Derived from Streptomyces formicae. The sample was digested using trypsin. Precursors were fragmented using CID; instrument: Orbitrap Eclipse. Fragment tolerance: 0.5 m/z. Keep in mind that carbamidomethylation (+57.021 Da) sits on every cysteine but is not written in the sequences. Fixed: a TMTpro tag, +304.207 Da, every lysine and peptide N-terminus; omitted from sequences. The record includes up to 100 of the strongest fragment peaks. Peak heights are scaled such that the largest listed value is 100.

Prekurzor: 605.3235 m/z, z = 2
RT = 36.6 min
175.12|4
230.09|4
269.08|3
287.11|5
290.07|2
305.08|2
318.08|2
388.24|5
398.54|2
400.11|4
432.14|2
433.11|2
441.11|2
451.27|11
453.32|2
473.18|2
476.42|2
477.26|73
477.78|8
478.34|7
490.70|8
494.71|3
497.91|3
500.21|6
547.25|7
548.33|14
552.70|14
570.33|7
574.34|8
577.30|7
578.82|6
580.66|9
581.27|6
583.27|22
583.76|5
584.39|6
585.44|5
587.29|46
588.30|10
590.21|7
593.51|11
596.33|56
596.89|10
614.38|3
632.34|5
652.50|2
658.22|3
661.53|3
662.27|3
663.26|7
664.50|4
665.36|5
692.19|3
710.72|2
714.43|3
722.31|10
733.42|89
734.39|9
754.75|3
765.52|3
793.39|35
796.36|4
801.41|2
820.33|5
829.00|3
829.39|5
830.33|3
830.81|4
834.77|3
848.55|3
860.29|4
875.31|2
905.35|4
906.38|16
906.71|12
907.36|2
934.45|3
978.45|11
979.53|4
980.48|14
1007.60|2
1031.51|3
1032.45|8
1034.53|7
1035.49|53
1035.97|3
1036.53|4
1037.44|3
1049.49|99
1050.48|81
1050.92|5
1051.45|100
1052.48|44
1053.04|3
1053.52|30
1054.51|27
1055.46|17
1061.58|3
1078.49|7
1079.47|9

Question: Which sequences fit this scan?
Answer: GDTSGALER
Assignment confidence: 0.99

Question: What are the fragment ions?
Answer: 175.12: y1; 632.34: y6; 733.42: y7; 477.26: b2; 665.36: b4; 722.31: b5; 793.39: b6; 906.38: b7; 1035.49: b8; 287.11: y2-NH3; 614.38: y6-H2O; 596.33: precursor-H2O(2+); 734.39: y7 isotope

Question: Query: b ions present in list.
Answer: b2, b4, b5, b6, b7 and b8.

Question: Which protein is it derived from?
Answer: Peptidoglycan binding domain 1 (KY5_7458, A0A291QLT2), residues 14 to 22.